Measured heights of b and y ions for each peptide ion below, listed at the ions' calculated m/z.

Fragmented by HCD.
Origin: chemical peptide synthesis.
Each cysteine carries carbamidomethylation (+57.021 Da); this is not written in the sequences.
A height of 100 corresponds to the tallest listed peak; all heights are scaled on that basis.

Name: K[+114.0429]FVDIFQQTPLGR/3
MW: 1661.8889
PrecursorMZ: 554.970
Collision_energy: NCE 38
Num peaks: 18
175.119 12 y1+
221.642 16 y4++
232.140 12 y2+
272.166 2 y5++
345.224 11 y3+
390.214 9 b2+
432.734 1 b6++
442.277 100 y4+
489.282 14 b3+
543.325 48 y5+
604.309 23 b4+
637.349 3 y11++
671.383 49 y6+
717.393 62 b5+
799.442 17 y7+
864.461 17 b6+
946.510 2 y8+
992.520 3 b7+

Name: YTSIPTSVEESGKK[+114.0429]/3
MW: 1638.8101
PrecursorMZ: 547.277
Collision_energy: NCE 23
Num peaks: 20
261.156 5 y1+
265.118 18 b2+
352.150 4 b3+
396.198 5 y6++
446.272 7 y3+
465.234 6 b4+
533.304 17 y4+
588.299 100 y10++
644.841 5 y11++
662.347 16 y5+
663.335 6 b6+
688.357 20 y12++
738.881 8 y13++
750.367 6 b7+
791.389 21 y6+
849.435 4 b8+
890.458 4 y7+
977.490 3 y8+
978.478 3 b9+
1175.590 4 y10+

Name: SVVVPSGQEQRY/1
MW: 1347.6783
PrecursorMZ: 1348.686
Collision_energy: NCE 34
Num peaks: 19
182.081 3 y1+
187.108 45 b2+
286.176 87 b3+
338.182 15 y2+
385.245 14 b4+
466.241 100 y3+
482.297 3 b5+
595.283 9 y4+
723.342 10 y5+
754.409 4 b8+
780.363 17 y6+
867.396 4 y7+
883.452 8 b9+
964.448 38 y8+
1011.511 3 b10+
1063.517 13 y9+
1162.585 5 y10+
1167.612 28 b11+
1261.654 3 y11+

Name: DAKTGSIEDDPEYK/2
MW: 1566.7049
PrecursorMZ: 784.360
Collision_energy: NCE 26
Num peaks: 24
147.113 6 y1+
310.176 28 y2+
315.166 12 b3+
416.214 20 b4+
439.219 2 y3+
473.235 6 b5+
536.271 100 y4+
560.267 5 b6+
629.775 1 b12++
651.298 17 y5+
673.352 9 b7+
691.328 34 y12++
726.846 38 y13++
766.325 8 y6+
802.394 4 b8+
895.368 18 y7+
917.421 18 b9+
1008.452 12 y8+
1032.448 67 b10+
1095.484 11 y9+
1152.505 38 y10+
1253.553 48 y11+
1258.543 15 b12+
1421.607 4 b13+

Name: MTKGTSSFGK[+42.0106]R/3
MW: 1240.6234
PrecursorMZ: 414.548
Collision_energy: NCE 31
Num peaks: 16
175.119 14 y1+
201.627 2 y3++
233.095 3 b2+
275.161 9 y4++
345.224 8 y2+
402.246 100 y3+
505.275 6 y9++
519.260 2 b5+
549.314 46 y4+
555.799 4 y10++
606.292 2 b6+
636.346 14 y5+
693.324 4 b7+
723.378 6 y6+
824.426 5 y7+
881.448 26 y8+

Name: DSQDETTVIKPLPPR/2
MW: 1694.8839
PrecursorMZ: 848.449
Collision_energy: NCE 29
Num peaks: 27
175.119 6 y1+
203.066 2 b2+
272.172 3 y2+
331.125 4 b3+
369.224 52 y3+
446.152 12 b4+
482.309 3 y4+
510.832 2 y9++
561.356 13 y10++
575.194 11 b5+
579.361 100 y5+
625.877 25 y11++
676.242 7 b6+
683.390 8 y12++
707.456 63 y6+
747.420 13 y13++
777.290 7 b7+
790.936 38 y14++
820.540 62 y7+
876.358 12 b8+
919.609 29 y8+
989.442 8 b9+
1020.656 38 y9+
1121.704 35 y10+
1250.747 14 y11+
1327.674 8 b12+
1365.774 19 y12+